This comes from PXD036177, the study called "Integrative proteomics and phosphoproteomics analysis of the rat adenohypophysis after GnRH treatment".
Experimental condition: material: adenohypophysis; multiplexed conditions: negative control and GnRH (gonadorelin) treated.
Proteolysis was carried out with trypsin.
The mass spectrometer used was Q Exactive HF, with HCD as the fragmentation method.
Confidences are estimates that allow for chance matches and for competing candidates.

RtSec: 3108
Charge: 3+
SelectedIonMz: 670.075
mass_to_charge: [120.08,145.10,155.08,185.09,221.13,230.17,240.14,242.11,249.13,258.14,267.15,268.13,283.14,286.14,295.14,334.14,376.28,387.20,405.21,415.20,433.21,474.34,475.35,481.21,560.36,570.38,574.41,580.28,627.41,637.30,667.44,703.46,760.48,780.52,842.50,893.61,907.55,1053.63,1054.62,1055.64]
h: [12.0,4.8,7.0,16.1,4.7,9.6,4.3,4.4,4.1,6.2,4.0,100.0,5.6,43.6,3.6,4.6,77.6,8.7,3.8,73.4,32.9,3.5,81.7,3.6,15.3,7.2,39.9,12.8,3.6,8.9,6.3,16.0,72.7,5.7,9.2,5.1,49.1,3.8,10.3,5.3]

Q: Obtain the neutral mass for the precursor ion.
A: Taking the proton mass 1.00728 off the m/z and then multiplying by 3 gives 2007.203 Da.

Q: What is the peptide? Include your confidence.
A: (tmt)-LPLNLIC(cam)LPGQPSK(tmt)
Estimated confidence: 99%

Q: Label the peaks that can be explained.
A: 376.28 -> y1; 560.36 -> y3; 230.17 -> cleaved tag; 842.50 -> y6; 667.44 -> b4; 780.52 -> b5; 893.61 -> b6; 1053.63 -> b7

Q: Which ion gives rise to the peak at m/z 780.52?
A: That peak, m/z 780.52, is b5: the first 5 residues (LPLNL), charge 1+.

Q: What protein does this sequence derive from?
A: Bardet-Biedl syndrome 9 (Bbs9, A0A1B0GWY0), residues 561 to 574.

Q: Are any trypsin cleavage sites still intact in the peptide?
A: There are none.

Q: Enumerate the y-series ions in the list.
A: y1, y3 and y6.